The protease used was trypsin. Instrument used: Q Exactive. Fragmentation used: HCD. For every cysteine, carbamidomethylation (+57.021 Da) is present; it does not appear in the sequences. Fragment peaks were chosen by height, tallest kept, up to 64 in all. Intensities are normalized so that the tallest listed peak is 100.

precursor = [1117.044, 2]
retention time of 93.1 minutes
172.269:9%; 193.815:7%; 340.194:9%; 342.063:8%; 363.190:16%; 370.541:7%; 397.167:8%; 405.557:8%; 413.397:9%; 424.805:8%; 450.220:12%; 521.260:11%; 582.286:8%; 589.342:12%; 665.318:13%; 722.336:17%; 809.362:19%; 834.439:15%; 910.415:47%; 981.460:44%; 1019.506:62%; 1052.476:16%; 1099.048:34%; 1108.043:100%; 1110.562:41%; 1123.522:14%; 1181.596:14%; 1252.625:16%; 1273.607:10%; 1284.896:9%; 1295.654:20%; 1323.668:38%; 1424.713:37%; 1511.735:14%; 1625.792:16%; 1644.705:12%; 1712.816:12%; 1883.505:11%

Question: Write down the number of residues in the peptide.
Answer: The peptide is 23 residues long.

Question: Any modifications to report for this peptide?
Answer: None.

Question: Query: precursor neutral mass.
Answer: The calculation (m/z − 1.00728) × 2 returns 2232.073 Da.

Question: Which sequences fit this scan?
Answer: VFSVRGTSFEAAATSGGSASSEK [secure, 99%]

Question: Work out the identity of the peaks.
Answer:
363.19	y3
450.22	y4
521.26	y5
582.29	b11-H2O²⁺
589.34	b5
665.32	y7
722.34	y8
809.36	y9
834.44	b8
910.42	y10
981.46	y11
1052.48	y12
1108.04	parent-H2O²⁺
1110.56	b10
1123.52	y13
1181.60	b11
1252.63	b12
1323.67	b13
1424.71	b14
1511.74	b15
1625.79	b17
1644.71	y18
1712.82	b18

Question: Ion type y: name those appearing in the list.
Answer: y3, y4, y5, y7, y8, y9, y10, y11, y12, y13 and y18.

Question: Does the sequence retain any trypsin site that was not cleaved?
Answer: Missed sites: 1, after R5.

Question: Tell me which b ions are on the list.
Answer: b5, b8, b10, b11, b12, b13, b14, b15, b17 and b18.

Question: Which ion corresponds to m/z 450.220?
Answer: For m/z 450.220, the assignment is y4: the last 4 residues (SSEK), charge 1+.